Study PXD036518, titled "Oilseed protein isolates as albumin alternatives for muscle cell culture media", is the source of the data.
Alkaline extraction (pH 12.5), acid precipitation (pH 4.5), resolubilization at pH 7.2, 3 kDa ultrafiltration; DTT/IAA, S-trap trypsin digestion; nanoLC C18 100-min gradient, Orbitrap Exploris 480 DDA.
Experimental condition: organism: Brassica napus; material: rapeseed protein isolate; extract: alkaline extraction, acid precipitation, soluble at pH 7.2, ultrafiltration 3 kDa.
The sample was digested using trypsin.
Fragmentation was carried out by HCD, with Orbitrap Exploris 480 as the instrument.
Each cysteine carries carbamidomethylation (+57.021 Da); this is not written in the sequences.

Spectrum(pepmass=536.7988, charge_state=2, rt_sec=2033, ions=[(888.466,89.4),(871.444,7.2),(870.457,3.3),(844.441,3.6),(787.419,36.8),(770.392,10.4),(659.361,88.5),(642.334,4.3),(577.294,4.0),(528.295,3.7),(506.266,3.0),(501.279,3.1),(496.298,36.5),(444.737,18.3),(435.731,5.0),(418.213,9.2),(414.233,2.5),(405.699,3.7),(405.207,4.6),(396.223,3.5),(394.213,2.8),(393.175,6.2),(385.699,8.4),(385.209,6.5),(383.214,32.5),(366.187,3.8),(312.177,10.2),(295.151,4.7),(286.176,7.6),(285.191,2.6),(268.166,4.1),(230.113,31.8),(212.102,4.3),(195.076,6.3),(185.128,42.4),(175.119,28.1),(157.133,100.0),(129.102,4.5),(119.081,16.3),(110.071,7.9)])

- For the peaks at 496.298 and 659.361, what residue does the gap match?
  The match is tyrosine (Y): gap 163.063, residue mass 163.063.

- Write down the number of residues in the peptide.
  9 residues long.

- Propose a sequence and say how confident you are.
  AITQYIAHR
Reliability: 99%

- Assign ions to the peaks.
  imm H	110.071
a2	157.133
y1	175.119
b2	185.128
TQ-H2O internal	212.102
TQ internal	230.113
b3-H2O	268.166
b3	286.176
y2-NH3	295.151
y2	312.177
y3-NH3	366.187
y3	383.214
y6-NH3++	385.699
TQY internal	393.175
y6++	394.213
b4-H2O	396.223
b4	414.233
y7-H2O++	435.731
y7++	444.737
y4	496.298
y8++	501.279
b5	577.294
y5-NH3	642.334
y5	659.361
y6-NH3	770.392
y6	787.419
y7-H2O	870.457
y7-NH3	871.444
y7	888.466

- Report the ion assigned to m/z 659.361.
  The peak at m/z 659.361 belongs to y5, i.e. the last 5 residues (YIAHR), charge 1+.

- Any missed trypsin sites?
  None present.